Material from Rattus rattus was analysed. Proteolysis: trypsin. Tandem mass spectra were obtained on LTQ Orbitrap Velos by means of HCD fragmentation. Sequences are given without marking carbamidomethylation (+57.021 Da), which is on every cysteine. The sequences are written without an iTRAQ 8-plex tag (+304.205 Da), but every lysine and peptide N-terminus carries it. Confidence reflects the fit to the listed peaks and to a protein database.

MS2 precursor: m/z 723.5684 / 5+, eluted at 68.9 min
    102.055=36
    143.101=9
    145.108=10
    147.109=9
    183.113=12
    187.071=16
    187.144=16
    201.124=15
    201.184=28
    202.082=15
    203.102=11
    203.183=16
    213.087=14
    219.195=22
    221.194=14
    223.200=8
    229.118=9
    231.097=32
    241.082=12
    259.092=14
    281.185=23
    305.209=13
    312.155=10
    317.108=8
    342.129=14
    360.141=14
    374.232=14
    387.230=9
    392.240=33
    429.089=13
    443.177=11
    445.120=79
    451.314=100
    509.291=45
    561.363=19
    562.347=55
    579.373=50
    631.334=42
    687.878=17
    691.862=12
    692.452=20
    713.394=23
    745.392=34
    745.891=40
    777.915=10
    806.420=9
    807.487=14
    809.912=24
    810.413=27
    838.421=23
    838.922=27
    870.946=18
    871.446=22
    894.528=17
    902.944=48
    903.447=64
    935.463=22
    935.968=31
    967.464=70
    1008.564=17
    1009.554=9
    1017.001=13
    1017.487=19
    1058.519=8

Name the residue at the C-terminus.
It is lysine (K).

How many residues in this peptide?
It has 26 residues.

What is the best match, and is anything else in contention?
1. SPQRPFPM(+15.99)IDEGEEVTEETLNSDIQK, probability 99%

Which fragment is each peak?
y1+ = 451.314; b14++ = 967.464; b13++ isotope = 903.447; y2-NH3+ = 562.347; y2+ = 579.373; b13++ = 902.944; b6++ = 509.291; b8++ = 631.334; b10++ isotope = 745.891; imm. E = 102.055; b10++ = 745.392; b1+ = 392.240; int. TE = 231.097; b11++ isotope = 810.413; b12++ isotope = 838.922; b11++ = 809.912; b12++ = 838.421; y3+ = 692.452; y2-H2O+ = 561.363; b15++ isotope = 1017.487; y5+ = 894.528; b9++ = 687.878; y6+ = 1008.564; int. EG = 187.071; int. NS = 202.082; int. VT = 201.124; y4+ = 807.487; int. TE-H2O = 213.087; int. EE = 259.092; int. TEE = 360.141; int. TEE-H2O = 342.129; whole tag = 305.209; b15++ = 1017.001; int. EE-H2O = 241.082; int. VT-H2O = 183.113; int. TE-CO = 203.102; int. ID = 229.118; b4++ = 387.230; y6+ isotope = 1009.554; b16-H2O++ = 1058.519; int. NSD = 317.108

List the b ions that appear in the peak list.
b1, b4, b6, b8, b9, b10, b11, b12, b13, b14 and b15.

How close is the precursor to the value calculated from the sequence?
theoretical_mz=723.5689; error=-0.6 ppm.

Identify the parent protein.
DNA repair protein SWI5 homolog (Swi5, A0A8L2QIG3, Rattus norvegicus), residues 36 to 61.

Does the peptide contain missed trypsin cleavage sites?
No missed sites.